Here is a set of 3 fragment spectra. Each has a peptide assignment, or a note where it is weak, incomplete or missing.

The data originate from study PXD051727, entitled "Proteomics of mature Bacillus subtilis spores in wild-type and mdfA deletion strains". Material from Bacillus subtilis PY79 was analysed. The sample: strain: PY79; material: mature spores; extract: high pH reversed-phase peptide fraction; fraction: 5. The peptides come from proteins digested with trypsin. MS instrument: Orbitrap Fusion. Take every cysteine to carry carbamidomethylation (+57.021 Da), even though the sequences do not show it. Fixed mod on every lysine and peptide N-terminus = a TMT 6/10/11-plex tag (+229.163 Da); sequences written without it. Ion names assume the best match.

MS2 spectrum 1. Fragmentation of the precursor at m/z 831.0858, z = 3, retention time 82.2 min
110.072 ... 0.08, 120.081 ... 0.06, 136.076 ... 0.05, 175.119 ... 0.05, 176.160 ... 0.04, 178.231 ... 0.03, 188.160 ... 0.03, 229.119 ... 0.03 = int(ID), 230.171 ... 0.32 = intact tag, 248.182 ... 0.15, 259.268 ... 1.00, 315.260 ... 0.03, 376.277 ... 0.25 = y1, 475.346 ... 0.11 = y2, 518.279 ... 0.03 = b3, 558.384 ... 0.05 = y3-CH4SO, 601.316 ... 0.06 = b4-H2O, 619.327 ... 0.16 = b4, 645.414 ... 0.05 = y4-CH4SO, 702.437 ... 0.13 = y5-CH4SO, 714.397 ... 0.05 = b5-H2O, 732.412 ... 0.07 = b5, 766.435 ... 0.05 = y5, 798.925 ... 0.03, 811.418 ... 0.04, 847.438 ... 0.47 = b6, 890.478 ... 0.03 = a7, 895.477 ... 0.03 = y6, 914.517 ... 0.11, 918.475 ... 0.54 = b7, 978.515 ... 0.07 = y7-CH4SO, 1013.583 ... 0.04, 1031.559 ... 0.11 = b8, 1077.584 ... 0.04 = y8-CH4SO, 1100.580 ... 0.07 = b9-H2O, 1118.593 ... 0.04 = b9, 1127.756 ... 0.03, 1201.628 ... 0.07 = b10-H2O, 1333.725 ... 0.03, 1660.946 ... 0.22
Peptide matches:
* NSSTIDALSTMVM(+15.99)EGSM(+15.99)VK: favoured
* NSSTIDALSTM(+15.99)VMEGSM(+15.99)VK: outside chance
These differ only in where the modification sits.
From protein: Glyceraldehyde-3-phosphate dehydrogenase 1 (gapA, P09124)

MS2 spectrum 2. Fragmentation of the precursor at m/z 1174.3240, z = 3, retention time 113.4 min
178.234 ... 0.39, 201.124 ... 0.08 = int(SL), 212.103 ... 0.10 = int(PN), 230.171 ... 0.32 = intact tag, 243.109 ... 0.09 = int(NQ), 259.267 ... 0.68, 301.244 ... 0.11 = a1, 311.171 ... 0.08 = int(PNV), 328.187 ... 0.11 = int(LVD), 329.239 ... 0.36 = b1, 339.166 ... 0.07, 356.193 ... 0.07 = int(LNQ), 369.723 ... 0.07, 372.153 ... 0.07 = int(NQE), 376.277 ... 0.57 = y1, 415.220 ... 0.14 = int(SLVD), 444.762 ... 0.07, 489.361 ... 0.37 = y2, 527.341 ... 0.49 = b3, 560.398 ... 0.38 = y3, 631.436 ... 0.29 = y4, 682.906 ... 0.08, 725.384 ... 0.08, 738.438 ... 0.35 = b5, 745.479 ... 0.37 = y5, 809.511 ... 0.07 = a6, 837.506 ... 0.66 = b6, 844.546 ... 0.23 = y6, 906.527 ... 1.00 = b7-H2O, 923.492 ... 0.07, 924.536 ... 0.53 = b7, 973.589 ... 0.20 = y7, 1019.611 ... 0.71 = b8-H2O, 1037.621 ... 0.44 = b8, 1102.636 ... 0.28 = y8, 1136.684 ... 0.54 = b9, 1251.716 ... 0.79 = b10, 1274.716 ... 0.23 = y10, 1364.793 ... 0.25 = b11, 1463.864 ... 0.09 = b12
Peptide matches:
* VPTPNVSLVDLVAELNQEVTAEEVNAALK: secure
Elemental formula: C150[13C]8H264N36[15N]2O51; Matched intensity: 87%; Bond coverage: 19 of 28; From protein: Glyceraldehyde-3-phosphate dehydrogenase 1 (gapA, P09124)

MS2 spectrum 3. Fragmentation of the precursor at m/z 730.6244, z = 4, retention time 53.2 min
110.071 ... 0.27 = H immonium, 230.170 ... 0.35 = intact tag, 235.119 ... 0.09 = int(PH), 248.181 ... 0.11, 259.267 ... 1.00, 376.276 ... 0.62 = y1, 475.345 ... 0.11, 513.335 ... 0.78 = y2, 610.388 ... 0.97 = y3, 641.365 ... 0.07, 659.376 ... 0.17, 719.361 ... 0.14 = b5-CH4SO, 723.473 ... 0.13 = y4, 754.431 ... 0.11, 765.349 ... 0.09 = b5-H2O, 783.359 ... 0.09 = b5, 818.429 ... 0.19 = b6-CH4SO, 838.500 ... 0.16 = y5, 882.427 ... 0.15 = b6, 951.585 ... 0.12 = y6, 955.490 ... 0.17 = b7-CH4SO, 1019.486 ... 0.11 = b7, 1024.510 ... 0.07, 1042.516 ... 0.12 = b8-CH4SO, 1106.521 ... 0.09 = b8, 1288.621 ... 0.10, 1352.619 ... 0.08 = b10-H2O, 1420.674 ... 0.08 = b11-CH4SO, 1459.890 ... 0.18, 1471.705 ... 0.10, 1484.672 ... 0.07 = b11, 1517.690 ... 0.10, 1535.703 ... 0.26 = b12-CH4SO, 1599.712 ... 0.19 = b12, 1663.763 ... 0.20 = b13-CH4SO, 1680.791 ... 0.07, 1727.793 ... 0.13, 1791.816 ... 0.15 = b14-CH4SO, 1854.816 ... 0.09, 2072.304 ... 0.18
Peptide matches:
* GM(+15.99)M(+15.99)TTVHSYTNDQQILDLPHK: secure
Elemental formula: C120[13C]8H205N31[15N]2O40S2; Matched intensity: 69%; Bond coverage: 12 of 20; From protein: Glyceraldehyde-3-phosphate dehydrogenase 1 (gapA, P09124)